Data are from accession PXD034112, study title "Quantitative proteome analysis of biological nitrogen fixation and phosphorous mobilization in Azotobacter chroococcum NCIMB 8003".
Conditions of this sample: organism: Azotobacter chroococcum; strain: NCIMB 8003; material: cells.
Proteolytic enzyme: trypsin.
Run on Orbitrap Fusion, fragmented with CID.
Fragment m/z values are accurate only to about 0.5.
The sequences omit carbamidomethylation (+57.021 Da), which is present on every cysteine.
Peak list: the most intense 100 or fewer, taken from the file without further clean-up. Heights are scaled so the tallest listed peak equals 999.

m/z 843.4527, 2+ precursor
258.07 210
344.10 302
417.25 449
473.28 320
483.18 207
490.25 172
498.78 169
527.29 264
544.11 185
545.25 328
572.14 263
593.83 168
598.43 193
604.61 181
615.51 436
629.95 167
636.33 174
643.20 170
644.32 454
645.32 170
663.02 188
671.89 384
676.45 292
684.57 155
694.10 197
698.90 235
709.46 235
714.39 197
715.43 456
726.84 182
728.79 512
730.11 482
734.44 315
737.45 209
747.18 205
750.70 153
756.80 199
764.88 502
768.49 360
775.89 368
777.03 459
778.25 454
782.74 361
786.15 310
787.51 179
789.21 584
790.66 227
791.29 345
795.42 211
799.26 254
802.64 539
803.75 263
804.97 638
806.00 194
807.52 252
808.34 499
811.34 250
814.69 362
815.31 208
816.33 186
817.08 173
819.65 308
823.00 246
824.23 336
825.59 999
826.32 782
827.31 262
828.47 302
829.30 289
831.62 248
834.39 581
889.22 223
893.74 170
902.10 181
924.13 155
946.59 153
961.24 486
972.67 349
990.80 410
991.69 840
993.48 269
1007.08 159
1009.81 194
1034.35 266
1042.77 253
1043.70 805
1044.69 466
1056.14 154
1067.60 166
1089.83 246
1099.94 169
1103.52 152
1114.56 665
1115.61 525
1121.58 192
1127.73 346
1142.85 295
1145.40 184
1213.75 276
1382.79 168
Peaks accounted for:
417.25	y4
545.25	y5
644.32	y6
715.43	y7
972.67	y9
1043.70	y10
1114.56	y11
1213.75	y12
671.89	y13^2
786.15	y15^2
344.10	b3
473.28	b4
572.14	b5
643.20	b6
714.39	b7
527.29	y5-H2O
834.39	precursor-H2O^2
645.32	y6 13C
1044.69	y10 13C
1115.61	y11 13C
Proposed peptide: DLDEVAAQEAVKAAQK (0.99)
Modified residues: none; Matched intensity: 25%; Bonds covered: 10 of 15